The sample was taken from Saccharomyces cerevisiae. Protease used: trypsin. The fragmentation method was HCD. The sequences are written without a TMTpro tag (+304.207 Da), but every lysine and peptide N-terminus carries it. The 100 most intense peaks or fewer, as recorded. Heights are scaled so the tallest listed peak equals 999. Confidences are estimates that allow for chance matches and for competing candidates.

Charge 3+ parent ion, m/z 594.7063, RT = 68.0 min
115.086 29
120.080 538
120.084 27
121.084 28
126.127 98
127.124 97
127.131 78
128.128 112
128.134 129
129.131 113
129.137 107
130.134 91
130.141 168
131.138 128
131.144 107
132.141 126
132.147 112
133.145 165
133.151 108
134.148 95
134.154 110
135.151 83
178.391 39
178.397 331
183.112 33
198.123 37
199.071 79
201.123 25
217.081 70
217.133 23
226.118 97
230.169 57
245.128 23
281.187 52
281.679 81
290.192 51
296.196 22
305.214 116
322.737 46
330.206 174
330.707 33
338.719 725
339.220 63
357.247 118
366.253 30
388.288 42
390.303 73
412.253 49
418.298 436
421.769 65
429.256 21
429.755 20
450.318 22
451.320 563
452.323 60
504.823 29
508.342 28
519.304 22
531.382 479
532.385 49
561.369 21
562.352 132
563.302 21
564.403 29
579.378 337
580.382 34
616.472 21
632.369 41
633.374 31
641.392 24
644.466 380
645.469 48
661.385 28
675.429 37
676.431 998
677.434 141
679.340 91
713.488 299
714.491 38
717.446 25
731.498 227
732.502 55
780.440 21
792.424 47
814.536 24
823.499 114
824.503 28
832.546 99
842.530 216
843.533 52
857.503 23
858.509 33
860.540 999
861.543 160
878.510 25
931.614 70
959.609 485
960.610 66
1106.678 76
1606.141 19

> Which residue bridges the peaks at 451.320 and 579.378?
The two peaks differ by 128.058; this matches glutamine (Q), residue mass 128.059.

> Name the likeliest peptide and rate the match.
IILSEVFPQK (confidence 0.99)

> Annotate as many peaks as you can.
860.540 -> b5, 676.431 -> y3, 338.719 -> y3^2, 451.320 -> y1, 120.080 -> immonium F, 959.609 -> b6, 531.382 -> b2, 418.298 -> b1, 644.466 -> b3, 579.378 -> y2, 713.488 -> b4-18, 731.498 -> b4, 842.530 -> b5-18, 330.206 -> y3-17^2, 130.141 -> tag reporter, 133.145 -> tag reporter, 861.543 -> b5+i, 677.434 -> y3+i, 562.352 -> y2-17, 128.134 -> tag reporter, 131.138 -> tag reporter, 132.141 -> tag reporter, 305.214 -> intact tag, 823.499 -> y4, 129.131 -> tag reporter, 128.128 -> tag reporter, 132.147 -> tag reporter, 134.154 -> tag reporter, 133.151 -> tag reporter, 131.144 -> tag reporter, 129.137 -> tag reporter, 832.546 -> a5, 126.127 -> tag reporter, 226.118 -> internal PQ, 127.124 -> tag reporter, 134.148 -> tag reporter, 130.134 -> tag reporter, 135.151 -> tag reporter, 281.679 -> y2-17^2, 199.071 -> internal SE-18, 127.131 -> tag reporter, 1106.678 -> b7, 390.303 -> a1, 217.081 -> internal SE, 931.614 -> a6, 960.610 -> b6+i, 339.220 -> y3^2+i, 452.323 -> y1+i, 732.502 -> b4+i, 843.533 -> b5-18+i, 290.192 -> y2^2, 412.253 -> y4^2, 532.385 -> b2+i, 645.469 -> b3+i, 714.491 -> b4-18+i, 198.123 -> internal PQ-28, 580.382 -> y2+i, 183.112 -> internal LS-18, 330.707 -> y3-17^2+i, 824.503 -> y4+i, 121.084 -> immonium F+i, 201.123 -> internal LS, 217.133 -> internal FP-28, 245.128 -> internal FP, 561.369 -> y2-18, 616.472 -> a3

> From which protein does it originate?
2-(3-amino-3-carboxypropyl)histidine synthase subunit 1 (DPH1, P40487), residues 344 to 353.

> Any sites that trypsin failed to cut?
There are none.